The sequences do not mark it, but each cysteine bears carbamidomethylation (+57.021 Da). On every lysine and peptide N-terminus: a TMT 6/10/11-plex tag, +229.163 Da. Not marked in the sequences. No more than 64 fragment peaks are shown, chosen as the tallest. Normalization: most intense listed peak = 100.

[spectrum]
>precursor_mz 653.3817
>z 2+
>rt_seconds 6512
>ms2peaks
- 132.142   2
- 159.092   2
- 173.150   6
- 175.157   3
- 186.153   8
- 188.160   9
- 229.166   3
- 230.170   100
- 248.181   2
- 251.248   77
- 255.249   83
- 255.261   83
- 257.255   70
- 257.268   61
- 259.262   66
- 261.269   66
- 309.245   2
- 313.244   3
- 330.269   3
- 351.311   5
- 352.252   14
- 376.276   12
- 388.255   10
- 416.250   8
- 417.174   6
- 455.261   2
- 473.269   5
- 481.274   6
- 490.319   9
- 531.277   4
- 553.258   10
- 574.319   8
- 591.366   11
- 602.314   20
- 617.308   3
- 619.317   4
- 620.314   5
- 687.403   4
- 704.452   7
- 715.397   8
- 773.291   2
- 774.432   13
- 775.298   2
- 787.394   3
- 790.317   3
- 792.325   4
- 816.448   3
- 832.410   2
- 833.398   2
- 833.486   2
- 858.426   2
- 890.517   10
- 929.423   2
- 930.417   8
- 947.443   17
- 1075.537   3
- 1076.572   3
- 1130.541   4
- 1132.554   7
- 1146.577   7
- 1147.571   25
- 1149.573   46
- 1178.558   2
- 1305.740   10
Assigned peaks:
| m/z | ion |
|---|---|
| 230.170 | cleaved tag |
| 602.314 | b3 |
| 376.276 | y1 |
| 591.366 | y3 |
| 890.517 | y6 |
| 388.255 | a1 |
| 490.319 | y2 |
| 416.250 | b1 |
| 574.319 | a3 |
| 715.397 | b4 |
| 704.452 | y4 |
| 473.269 | b2 |
| 687.403 | a4 |
| 816.448 | b5 |
| 159.092 | immonium W |
| 455.261 | b2-H2O |
| 833.486 | y5 |
Best candidate: WGELTNK, probability 90%
Formula: C54[13C]8H98N12[15N]2O16 | Intensity explained: 22% | Bonds covered: 6 of 6 | Taxon: Mytilus galloprovincialis | Stretches of unproven order: none

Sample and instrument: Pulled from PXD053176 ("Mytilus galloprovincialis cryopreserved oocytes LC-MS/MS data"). The sample under study is from Mytilus galloprovincialis. The sample: material: oocytes; multiplexed conditions: seawater control, DMSO 1.5 M, ethylene glycol 1.5 M, each cryoprotectant with flash freezing or monitored slow freezing; fraction: 6. The peptides come from proteins digested with trypsin. These spectra were measured on LTQ Orbitrap Elite.